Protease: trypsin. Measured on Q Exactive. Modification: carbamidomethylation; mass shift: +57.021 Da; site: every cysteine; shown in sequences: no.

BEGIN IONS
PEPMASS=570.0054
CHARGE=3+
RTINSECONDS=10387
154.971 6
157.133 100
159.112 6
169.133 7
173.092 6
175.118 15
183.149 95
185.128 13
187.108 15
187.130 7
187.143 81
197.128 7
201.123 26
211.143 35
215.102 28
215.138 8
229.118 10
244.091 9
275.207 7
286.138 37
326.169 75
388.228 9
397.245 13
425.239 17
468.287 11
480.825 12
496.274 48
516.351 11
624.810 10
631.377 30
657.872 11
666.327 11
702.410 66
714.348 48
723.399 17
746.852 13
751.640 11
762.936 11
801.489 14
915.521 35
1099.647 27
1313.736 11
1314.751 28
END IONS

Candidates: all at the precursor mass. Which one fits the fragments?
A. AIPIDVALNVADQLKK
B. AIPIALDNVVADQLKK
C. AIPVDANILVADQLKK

Final answer: A, AIPIDVALNVADQLKK. For the b and y ions, the match counts are 9 for A, 7 for B and 7 for C.

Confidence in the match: 99%
Peak annotations:
  275.207 y_2+
  516.351 y_4+
  631.377 y_5+
  702.410 y_6+
  801.489 y_7+
  915.521 y_8+
  1099.647 y_10+
  1313.736 y_12+
  185.128 b_2+
  157.133 a_2+
  286.138 int. DVA
  326.169 int. PID
  425.239 int. PIDV
  496.274 int. PIDVA